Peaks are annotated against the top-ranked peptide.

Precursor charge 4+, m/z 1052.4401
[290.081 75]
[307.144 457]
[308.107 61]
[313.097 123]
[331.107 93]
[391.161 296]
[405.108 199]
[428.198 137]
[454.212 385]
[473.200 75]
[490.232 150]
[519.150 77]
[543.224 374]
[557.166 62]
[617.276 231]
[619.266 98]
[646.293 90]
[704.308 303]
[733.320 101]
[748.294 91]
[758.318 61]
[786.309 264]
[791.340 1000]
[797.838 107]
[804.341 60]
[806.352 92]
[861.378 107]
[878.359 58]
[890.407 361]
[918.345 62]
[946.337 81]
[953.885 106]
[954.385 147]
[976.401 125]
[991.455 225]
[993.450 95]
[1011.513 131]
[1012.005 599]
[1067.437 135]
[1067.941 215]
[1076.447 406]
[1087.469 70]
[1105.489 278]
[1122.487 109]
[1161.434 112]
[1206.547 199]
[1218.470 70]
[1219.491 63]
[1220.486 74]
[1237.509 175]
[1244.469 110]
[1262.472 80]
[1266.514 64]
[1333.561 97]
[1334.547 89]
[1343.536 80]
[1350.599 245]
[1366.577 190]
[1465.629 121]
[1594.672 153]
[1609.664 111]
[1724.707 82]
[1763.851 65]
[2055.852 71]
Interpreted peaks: y2+ +C[Carbamidomethyl]K 307.144 | y3+ +F 454.212 | y4+ +Y 617.276 | y5+ +S 704.308 | y6+ +S 791.340 | y7+ +V 890.407 | y8+ +T 991.455 | y9+ +N 1105.489 | y10+ +T 1206.547 | y11+ +C[Carbamidomethyl] 1366.577 | y14+ +GGE 1609.664 | y15+ +D 1724.707 | y19++ 1076.447 | b3+ +FNE 391.161 | b4+ +V 490.232 | b8+ 993.450 | b9+ +E 1122.487 | b10+ +D 1237.509 | b10++ 619.266 | b11+ +I 1350.599 | b12+ +D 1465.629 | b12++ 733.320 | b13+ +E 1594.672 | b13++ 797.838 | b17+ 2055.852 | y19-H2O++ 1067.437 | b4-NH3+ 473.200 | b10-NH3+ 1220.486 | b11-NH3+ 1333.561 | internal-C[Carbamidomethyl]E 290.081 | internal-FC[Carbamidomethyl] 308.107 | internal-C[Carbamidomethyl]ED 405.108 | internal-PGIC[Carbamidomethyl] 428.198 | internal-PGIC[Carbamidomethyl]D 543.224 | y19-H2O++ iso1 1067.941
ID: FNEVSQKC[Carbamidomethyl]EDIDEC[Carbamidomethyl]STIPGIC[Carbamidomethyl]DGGEC[Carbamidomethyl]TNTVSSYFC[Carbamidomethyl]K
Est. probability: 0.99
PTMs: carbamidomethylation on C8, carbamidomethylation on C14, carbamidomethylation on C21, carbamidomethylation on C26 and carbamidomethylation on C35; Calculated monoisotopic mass: 4205.7268 Da; Share of listed intensity explained: 70%; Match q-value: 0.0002

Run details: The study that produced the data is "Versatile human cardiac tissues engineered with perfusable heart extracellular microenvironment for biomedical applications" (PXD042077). The sample was sourced from Sus scrofa domesticus. Digestion protease: trypsin. How were the spectra acquired? On Q Exactive HF, using HCD.